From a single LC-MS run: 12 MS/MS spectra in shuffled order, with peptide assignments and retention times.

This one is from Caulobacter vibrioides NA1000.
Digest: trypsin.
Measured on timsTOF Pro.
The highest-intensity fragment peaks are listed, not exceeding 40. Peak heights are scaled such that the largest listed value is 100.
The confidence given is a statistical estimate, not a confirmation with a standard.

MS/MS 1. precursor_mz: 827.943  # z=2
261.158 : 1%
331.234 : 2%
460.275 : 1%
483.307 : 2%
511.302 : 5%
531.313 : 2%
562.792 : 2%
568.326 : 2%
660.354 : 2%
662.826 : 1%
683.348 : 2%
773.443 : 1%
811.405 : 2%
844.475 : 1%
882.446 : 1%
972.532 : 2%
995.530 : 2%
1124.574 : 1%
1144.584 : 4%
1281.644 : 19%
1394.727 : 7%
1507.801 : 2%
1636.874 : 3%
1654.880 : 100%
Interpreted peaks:
* 331.234 = y3
* 460.275 = y4
* 531.313 = y5
* 660.354 = y6
* 773.443 = y7
* 844.475 = y8
* 972.532 = y10
* 1144.584 = y12
* 1281.644 = y13
* 1394.727 = y14
* 1507.801 = y15
* 261.158 = b2
* 511.302 = b4
* 568.326 = b5
* 683.348 = b6
* 811.405 = b8
* 882.446 = b9
* 995.530 = b10
* 1124.574 = b11
* 562.792 = b11^2+
* 662.826 = b13^2+
* 483.307 = a4
* 1654.880 = p
Peptide call: FLLHGDGAAIEAELAK (very strong)
Eluted at 37.1 min

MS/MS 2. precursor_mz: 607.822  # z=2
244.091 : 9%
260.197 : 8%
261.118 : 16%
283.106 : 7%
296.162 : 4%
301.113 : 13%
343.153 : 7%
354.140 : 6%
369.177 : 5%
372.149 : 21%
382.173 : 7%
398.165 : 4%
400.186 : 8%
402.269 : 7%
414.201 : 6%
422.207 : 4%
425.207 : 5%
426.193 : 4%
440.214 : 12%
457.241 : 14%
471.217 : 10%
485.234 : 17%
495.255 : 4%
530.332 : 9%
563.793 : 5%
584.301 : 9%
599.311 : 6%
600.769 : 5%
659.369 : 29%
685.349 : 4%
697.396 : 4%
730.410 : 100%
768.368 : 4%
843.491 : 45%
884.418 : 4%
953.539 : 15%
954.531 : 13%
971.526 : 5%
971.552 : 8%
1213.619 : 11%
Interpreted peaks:
* 260.197 = y2
* 402.269 = y4
* 530.332 = y5
* 659.369 = y6
* 730.410 = y7
* 843.491 = y8
* 971.552 = y9
* 244.091 = b3
* 372.149 = b4
* 485.234 = b5
* 884.418 = b9
* 953.539 = y9-H2O
* 954.531 = y9-NH3
* 563.793 = y11-NH3^2+
* 354.140 = b4-H2O
* 457.241 = a5
* 599.311 = p-NH3^2+
* 301.113 = GDQ internal
Peptide call: AGDQIAEQAAIK (very strong)
Eluted at 23.5 min

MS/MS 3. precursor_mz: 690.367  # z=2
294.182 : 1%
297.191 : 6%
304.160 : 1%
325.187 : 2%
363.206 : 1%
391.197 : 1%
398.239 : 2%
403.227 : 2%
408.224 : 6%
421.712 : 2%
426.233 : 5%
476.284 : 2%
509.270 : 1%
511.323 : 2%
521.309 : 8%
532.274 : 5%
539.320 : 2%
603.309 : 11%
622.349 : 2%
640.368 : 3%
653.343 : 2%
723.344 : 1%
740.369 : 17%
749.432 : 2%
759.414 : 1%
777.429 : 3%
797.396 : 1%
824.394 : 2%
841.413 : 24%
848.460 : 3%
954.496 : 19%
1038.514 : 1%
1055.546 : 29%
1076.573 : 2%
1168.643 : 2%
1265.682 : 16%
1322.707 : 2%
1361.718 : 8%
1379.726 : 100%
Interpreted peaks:
* 304.160 = y2
* 403.227 = y3
* 532.274 = y4
* 603.309 = y5
* 740.369 = y6
* 841.413 = y7
* 954.496 = y8
* 1055.546 = y9
* 1168.643 = y10
* 1265.682 = y11
* 1322.707 = y12
* 325.187 = b4
* 426.233 = b5
* 539.320 = b6
* 640.368 = b7
* 777.429 = b8
* 848.460 = b9
* 1076.573 = b11
* 723.344 = y6-NH3
* 824.394 = y7-NH3
* 1038.514 = y9-NH3
* 653.343 = y12-NH3^2+
* 408.224 = b5-H2O
* 521.309 = b6-H2O
* 622.349 = b7-H2O
* 759.414 = b8-H2O
* 297.191 = a4
* 398.239 = a5
* 511.323 = a6
* 749.432 = a8
* 1379.726 = p
Peptide call: GGPITLTHAEVER (very strong)
Eluted at 25.8 min

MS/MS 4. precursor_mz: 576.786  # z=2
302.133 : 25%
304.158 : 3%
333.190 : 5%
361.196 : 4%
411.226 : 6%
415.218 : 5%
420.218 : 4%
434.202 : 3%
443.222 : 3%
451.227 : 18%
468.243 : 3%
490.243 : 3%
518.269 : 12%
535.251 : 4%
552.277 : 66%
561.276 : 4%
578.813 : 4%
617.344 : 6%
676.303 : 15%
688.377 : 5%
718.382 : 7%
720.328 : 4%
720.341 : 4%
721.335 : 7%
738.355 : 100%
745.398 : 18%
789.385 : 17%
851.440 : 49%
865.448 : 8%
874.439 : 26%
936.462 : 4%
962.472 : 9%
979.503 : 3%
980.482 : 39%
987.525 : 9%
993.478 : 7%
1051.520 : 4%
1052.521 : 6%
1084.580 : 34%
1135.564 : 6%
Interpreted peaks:
* 304.158 = y2
* 451.227 = y3
* 552.277 = y4
* 738.355 = y5
* 851.440 = y6
* 980.482 = y7
* 1051.520 = y8
* 302.133 = b3
* 415.218 = b4
* 434.202 = y3-NH3
* 535.251 = y4-NH3
* 720.341 = y5-H2O
* 721.335 = y5-NH3
* 962.472 = y7-H2O
Peptide call: TAELWTFER (very strong)
Eluted at 37.3 min

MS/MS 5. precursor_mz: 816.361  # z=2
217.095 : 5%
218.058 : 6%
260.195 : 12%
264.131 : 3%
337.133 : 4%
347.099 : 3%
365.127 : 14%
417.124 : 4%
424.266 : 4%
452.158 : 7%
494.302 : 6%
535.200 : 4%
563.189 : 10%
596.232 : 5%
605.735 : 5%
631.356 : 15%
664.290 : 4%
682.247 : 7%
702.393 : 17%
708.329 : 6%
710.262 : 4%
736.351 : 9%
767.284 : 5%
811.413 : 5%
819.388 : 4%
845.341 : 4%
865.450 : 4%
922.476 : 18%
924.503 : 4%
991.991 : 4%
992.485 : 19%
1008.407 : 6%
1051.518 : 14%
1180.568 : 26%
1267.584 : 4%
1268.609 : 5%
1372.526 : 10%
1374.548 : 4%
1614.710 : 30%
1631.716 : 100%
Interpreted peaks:
* 260.195 = y2
* 494.302 = y4
* 631.356 = y5
* 702.393 = y6
* 865.450 = y7
* 922.476 = y8
* 1051.518 = y9
* 1180.568 = y10
* 1267.584 = y11
* 736.351 = y13^2+
* 218.058 = b2
* 365.127 = b3
* 452.158 = b4
* 1372.526 = b12
* 563.189 = b5-H2O
* 596.232 = b11-H2O^2+
* 337.133 = a3
* 1631.716 = p
Peptide call: C(+57.02)GFSEEGYAHAYLK (very strong)
Eluted at 29.9 min

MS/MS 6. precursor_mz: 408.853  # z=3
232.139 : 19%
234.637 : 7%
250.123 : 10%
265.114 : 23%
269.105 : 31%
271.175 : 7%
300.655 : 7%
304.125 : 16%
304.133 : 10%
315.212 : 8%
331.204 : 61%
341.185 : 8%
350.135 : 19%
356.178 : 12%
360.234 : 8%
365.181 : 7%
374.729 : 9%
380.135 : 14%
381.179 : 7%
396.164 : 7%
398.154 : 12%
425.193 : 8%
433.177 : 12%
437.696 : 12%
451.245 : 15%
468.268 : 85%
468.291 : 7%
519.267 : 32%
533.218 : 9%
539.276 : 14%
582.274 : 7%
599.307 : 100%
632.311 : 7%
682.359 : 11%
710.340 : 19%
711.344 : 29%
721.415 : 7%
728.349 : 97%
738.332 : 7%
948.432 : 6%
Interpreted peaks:
* 232.139 = y2
* 331.204 = y3
* 468.268 = y4
* 234.637 = y4^2+
* 599.307 = y5
* 728.349 = y6
* 948.432 = y8
* 451.245 = y4-NH3
* 582.274 = y5-NH3
* 710.340 = y6-H2O
* 437.696 = y7-NH3^2+
* 269.105 = MH internal
* 350.135 = EGY internal
* 425.193 = MHVG internal
Peptide call: FEGYEMHVGR (very strong)
Eluted at 26.0 min

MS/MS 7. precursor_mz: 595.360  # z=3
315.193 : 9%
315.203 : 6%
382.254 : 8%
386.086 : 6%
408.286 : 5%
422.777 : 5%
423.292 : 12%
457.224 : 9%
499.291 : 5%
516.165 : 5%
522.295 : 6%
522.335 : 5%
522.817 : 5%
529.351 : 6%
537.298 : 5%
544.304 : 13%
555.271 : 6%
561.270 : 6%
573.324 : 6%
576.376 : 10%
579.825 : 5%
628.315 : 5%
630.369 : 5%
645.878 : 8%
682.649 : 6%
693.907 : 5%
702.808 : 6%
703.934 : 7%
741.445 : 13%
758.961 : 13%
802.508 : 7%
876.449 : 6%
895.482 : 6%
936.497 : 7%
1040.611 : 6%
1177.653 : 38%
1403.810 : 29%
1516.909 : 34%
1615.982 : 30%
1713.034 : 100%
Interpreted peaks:
* 315.203 = y3
* 741.445 = y7
* 1040.611 = y10
* 1177.653 = y11
* 645.878 = y12^2+
* 1403.810 = y13
* 1516.909 = y14
* 758.961 = y14^2+
* 1615.982 = y15
* 1713.034 = y16
* 579.825 = b11^2+
* 693.907 = y13-NH3^2+
Peptide call: APVLLIHGLEDVIVAPK (very strong)
Eluted at 44.7 min

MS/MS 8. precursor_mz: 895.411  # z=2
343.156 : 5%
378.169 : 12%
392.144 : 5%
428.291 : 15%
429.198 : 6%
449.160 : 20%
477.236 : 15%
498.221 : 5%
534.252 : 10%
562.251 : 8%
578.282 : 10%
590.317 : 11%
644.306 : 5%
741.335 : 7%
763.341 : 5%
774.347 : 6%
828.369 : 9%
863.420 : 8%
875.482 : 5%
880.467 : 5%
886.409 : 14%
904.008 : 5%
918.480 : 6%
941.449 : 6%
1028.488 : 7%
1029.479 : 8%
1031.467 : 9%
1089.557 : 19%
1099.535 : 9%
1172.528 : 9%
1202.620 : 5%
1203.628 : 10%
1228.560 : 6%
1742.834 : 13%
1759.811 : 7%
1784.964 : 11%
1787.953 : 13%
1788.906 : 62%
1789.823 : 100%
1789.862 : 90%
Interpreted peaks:
* 578.282 = y6
* 741.335 = y7
* 828.369 = y8
* 941.449 = y9
* 1028.488 = y10
* 1099.535 = y11
* 1228.560 = y12
* 392.144 = b3
* 449.160 = b4
* 562.251 = b5
* 1031.467 = b10-H2O
* 534.252 = a5
* 886.409 = p-H2O^2+
Peptide call: DFEGLEASLSYGDSTAK (very strong)
Eluted at 38.8 min

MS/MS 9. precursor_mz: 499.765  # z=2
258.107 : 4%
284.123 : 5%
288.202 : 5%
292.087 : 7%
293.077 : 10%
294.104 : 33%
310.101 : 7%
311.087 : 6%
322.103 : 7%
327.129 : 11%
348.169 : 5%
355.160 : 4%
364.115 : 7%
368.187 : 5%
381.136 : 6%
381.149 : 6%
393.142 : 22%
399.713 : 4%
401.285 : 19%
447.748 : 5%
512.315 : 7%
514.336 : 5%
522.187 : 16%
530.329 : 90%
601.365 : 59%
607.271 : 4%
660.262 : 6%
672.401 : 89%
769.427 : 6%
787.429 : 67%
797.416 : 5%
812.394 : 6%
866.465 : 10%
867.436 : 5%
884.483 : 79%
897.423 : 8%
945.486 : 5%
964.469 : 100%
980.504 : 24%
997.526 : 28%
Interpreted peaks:
* 288.202 = y2
* 401.285 = y3
* 530.329 = y4
* 601.365 = y5
* 672.401 = y6
* 787.429 = y7
* 884.483 = y8
* 327.129 = b3
* 512.315 = y4-H2O
* 866.465 = y8-H2O
* 310.101 = b3-NH3
* 381.136 = b4-NH3
* 258.107 = DAA internal
* 284.123 = PDA internal
* 355.160 = PDAA internal
Peptide call: NPDAAELIR (very strong)
Eluted at 27.8 min

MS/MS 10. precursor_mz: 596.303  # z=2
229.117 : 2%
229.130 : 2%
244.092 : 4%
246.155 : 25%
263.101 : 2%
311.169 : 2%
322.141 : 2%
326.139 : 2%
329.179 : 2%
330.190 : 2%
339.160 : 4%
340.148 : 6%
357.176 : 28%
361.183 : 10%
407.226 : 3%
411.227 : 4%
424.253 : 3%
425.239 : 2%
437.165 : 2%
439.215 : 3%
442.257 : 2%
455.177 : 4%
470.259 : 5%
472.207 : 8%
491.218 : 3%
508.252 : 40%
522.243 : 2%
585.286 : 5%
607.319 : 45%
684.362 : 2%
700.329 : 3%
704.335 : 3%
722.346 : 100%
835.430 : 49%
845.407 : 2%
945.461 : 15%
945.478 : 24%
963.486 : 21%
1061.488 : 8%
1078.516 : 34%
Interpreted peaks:
* 246.155 = y2
* 361.183 = y3
* 508.252 = y4
* 607.319 = y5
* 722.346 = y6
* 835.430 = y7
* 963.486 = y8
* 1078.516 = y9
* 229.117 = b2
* 357.176 = b3
* 470.259 = b4
* 585.286 = b5
* 684.362 = b6
* 229.130 = y2-NH3
* 491.218 = y4-NH3
* 704.335 = y6-H2O
* 945.478 = y8-H2O
* 1061.488 = y9-NH3
* 340.148 = b3-NH3
* 329.179 = a3
* 244.092 = DQ internal
* 263.101 = FD internal
Peptide call: IDQLDVFDAR (very strong)
Eluted at 36.8 min

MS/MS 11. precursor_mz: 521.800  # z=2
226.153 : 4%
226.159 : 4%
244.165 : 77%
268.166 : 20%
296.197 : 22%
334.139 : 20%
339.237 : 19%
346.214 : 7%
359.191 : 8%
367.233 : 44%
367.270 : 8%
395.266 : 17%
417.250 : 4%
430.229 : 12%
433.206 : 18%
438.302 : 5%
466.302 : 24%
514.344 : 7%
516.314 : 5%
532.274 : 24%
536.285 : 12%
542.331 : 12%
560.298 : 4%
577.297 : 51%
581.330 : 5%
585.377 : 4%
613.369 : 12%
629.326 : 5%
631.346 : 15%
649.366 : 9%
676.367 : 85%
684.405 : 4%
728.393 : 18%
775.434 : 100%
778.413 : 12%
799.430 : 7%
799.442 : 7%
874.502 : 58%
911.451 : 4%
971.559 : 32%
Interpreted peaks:
* 244.165 = y2
* 359.191 = y3
* 430.229 = y4
* 577.297 = y5
* 676.367 = y6
* 775.434 = y7
* 874.502 = y8
* 971.559 = y9
* 268.166 = b3
* 367.233 = b4
* 466.302 = b5
* 613.369 = b6
* 684.405 = b7
* 799.430 = b8
* 226.153 = y2-H2O
* 339.237 = a4
* 585.377 = a6
* 296.197 = PVV internal
* 334.139 = FAD internal
* 346.214 = VVF internal
* 395.266 = PVVV internal
* 417.250 = VVFA internal
* 433.206 = VFAD internal
* 542.331 = PVVVF internal
Peptide call: APVVVFADPK (very strong)
Eluted at 33.4 min

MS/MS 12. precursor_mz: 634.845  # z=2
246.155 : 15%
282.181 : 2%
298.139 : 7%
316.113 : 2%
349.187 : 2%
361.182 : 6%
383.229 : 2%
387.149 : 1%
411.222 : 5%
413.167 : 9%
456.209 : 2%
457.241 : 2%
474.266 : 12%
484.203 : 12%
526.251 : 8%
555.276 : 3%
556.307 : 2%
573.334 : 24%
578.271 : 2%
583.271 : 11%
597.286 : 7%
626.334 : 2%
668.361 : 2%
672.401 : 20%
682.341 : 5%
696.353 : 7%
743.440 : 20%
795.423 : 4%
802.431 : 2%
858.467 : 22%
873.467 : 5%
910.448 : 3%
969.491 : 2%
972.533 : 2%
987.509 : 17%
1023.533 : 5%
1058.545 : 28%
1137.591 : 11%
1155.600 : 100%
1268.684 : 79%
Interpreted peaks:
* 246.155 = y2
* 361.182 = y3
* 474.266 = y4
* 573.334 = y5
* 672.401 = y6
* 743.440 = y7
* 858.467 = y8
* 987.509 = y9
* 1058.545 = y10
* 1155.600 = y11
* 282.181 = b3
* 411.222 = b4
* 526.251 = b5
* 597.286 = b6
* 696.353 = b7
* 795.423 = b8
* 1023.533 = b10
* 457.241 = y4-NH3
* 556.307 = y5-NH3
* 969.491 = y9-H2O
* 1137.591 = y11-H2O
* 383.229 = a4
* 668.361 = a7
* 626.334 = p-NH3^2+
* 1268.684 = p
* 298.139 = PAE internal
* 316.113 = AED internal
* 387.149 = AEDA internal
* 413.167 = PAED internal
* 484.203 = PAEDA internal
* 583.271 = PAEDAV internal
Peptide call: LPAEDAVVLDAR (very strong)
Eluted at 33.8 min